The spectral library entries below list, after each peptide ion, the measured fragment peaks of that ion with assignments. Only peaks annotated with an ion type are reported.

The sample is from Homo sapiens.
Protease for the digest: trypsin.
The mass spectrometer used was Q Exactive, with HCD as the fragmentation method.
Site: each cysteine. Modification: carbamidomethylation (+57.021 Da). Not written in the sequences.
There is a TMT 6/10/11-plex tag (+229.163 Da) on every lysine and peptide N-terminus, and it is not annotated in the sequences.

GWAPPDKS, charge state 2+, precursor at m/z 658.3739
159.09	2	imm. W
230.17	100	tag ion
259.20	3	a1+
287.19	29	b1+
386.72	4	y5++
445.27	28	a2+
463.31	61	y2+
473.27	45	b2+
516.31	20	a3+
544.31	48	b3+
578.33	7	y3+
667.39	3	internal PPDK
675.39	18	y4+
772.44	72	y5+
843.48	12	y6+
853.44	18	b6+
Confidence: 0.99

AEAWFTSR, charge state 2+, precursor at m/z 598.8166
120.08	17	imm. F
158.09	10	y1-NH3+
159.09	9	imm. W
175.12	20	y1+
230.17	100	tag ion
244.14	2	y2-H2O+
245.12	4	y2-NH3+
262.15	3	y2+
273.21	2	a1+
301.21	4	b1+
346.17	3	y3-NH3+
402.25	3	a2+
430.25	15	b2+
473.29	7	a3+
501.29	25	b3+
589.81	3	p-H2O++
659.37	9	a4+
687.37	24	b4+
696.35	3	y5+
767.38	7	y6+
806.44	2	a5+
834.44	11	b5+
896.42	2	y7+
Confidence: 0.99

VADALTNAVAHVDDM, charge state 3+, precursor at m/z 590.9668
150.06	8	y1+
158.09	2	internal NA-CO
181.11	5	internal AH-CO
186.09	1	internal NA
197.13	3	internal LT-H2O
209.10	25	internal AH
209.14	11	internal HV-CO
215.14	2	internal LT
216.10	6	internal TN
230.17	22	tag ion
237.13	10	internal HV
265.09	4	y2+
285.16	4	internal NAV
287.14	4	internal TNA
301.24	7	a1+
308.17	22	internal VAH
329.24	12	b1+
352.16	5	internal HVD
356.19	1	internal NAVA
379.21	4	internal AVAH
400.28	6	b2+
407.24	4	internal VAHV
423.20	5	internal AHVD
467.19	9	internal HVDD
515.30	100	b3+
558.35	9	a4+
586.34	95	b4+
616.24	8	y5+
671.43	7	a5+
687.28	6	y6+
699.43	30	b5+
782.46	10	b6-H2O+
786.35	2	y7+
800.47	7	b6+
857.38	1	y8+
914.52	3	b7+
985.55	5	b8+
1084.62	1	b9+
Confidence: 0.99

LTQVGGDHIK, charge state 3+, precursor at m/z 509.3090
223.15	6	internal HI-CO
225.10	3	internal DH-CO
230.08	2	internal GGD
230.17	73	tag ion
251.15	4	internal HI
253.09	3	internal DH
313.71	12	y3++
315.26	4	a1+
343.25	12	b1+
359.25	2	y1-NH3+
376.28	100	y1+
426.29	3	b2-H2O+
444.30	18	b2+
489.36	48	y2+
519.28	6	b8++
544.36	4	a3+
554.35	7	b3-H2O+
572.36	36	b3+
626.42	4	y3+
643.43	3	a4+
671.43	12	b4+
728.45	4	b5+
785.47	3	b6+
855.48	4	y6+
900.50	29	b7+
Confidence: 0.99